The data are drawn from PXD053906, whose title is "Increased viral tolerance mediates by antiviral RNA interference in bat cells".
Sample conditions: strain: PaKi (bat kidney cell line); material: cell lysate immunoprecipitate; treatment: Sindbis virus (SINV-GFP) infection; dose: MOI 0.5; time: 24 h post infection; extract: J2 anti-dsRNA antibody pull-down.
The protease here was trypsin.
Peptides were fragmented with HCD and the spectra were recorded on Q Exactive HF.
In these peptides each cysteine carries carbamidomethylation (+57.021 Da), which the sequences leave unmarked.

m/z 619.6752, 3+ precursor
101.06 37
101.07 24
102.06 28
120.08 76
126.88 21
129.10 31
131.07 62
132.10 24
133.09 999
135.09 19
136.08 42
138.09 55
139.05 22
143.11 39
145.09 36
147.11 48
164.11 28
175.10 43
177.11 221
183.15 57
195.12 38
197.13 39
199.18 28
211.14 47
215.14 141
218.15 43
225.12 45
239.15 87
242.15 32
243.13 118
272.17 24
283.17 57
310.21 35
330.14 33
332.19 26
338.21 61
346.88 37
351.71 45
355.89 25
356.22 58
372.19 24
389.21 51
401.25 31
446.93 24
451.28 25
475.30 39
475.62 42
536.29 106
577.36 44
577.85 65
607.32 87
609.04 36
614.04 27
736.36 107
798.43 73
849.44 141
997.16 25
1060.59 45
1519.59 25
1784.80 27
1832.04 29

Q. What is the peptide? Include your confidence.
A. EIILQSNPLLEAFGNAK
Confidence: 99%

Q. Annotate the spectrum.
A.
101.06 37 unassigned
101.07 24 immonium Q
102.06 28 a1
120.08 76 immonium F
126.88 21 unassigned
129.10 31 y1-H2O
131.07 62 unassigned
132.10 24 unassigned
133.09 999 unassigned
135.09 19 unassigned
136.08 42 unassigned
138.09 55 unassigned
139.05 22 unassigned
143.11 39 unassigned
145.09 36 unassigned
147.11 48 y1
164.11 28 unassigned
175.10 43 unassigned
177.11 221 unassigned
183.15 57 unassigned
195.12 38 unassigned
197.13 39 unassigned
199.18 28 unassigned
211.14 47 unassigned
215.14 141 a2
218.15 43 y2
225.12 45 b2-H2O
239.15 87 unassigned
242.15 32 unassigned
243.13 118 b2
272.17 24 unassigned
283.17 57 unassigned
310.21 35 unassigned
330.14 33 int QSN
332.19 26 y3
338.21 61 b3-H2O
346.88 37 unassigned
351.71 45 unassigned
355.89 25 unassigned
356.22 58 b3
372.19 24 y4-NH3
389.21 51 y4
401.25 31 unassigned
446.93 24 unassigned
451.28 25 unassigned
475.30 39 unassigned
475.62 42 unassigned
536.29 106 y5
577.36 44 unassigned
577.85 65 unassigned
607.32 87 y6
609.04 36 unassigned
614.04 27 unassigned
736.36 107 y7
798.43 73 b7
849.44 141 y8
997.16 25 unassigned
1060.59 45 unassigned
1519.59 25 unassigned
1784.80 27 unassigned
1832.04 29 unassigned

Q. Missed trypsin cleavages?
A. No.